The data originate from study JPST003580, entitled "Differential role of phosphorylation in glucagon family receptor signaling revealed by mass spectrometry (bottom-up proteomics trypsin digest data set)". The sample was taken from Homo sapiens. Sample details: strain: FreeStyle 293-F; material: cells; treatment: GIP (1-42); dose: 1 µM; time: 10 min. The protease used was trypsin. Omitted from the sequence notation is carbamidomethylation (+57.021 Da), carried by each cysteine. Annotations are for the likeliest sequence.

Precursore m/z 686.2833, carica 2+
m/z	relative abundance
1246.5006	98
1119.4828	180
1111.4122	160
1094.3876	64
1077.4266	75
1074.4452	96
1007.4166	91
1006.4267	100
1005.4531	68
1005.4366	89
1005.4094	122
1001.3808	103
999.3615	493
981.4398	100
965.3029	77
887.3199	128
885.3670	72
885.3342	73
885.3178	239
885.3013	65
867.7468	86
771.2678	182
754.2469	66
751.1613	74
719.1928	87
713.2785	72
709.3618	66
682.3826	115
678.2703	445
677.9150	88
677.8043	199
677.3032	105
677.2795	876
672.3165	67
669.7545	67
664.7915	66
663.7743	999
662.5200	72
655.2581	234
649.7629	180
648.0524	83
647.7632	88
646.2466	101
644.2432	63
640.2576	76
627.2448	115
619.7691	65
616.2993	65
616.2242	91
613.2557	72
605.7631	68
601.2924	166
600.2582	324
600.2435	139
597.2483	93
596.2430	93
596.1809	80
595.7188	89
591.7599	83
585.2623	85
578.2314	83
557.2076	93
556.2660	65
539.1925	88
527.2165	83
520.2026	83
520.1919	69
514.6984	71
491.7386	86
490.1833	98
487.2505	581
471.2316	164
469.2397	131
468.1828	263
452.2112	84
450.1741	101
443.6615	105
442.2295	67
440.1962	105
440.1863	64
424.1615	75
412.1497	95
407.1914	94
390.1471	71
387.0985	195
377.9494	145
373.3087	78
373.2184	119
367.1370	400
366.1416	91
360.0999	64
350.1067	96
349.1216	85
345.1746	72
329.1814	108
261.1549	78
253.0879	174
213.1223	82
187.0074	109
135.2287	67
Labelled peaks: [(261.1549, "y2"), (487.2505, "y4"), (601.2924, "y5"), (1119.4828, "y9"), (771.2678, "b6"), (885.3178, "b7"), (1111.4122, "b9"), (469.2397, "y4-H2O"), (619.7691, "y10-H2O 2+"), (754.2469, "b6-NH3"), (1094.3876, "b9-NH3"), (677.2795, "p-H2O 2+")]
Peptide: DHTQCENPEKN [uncertain]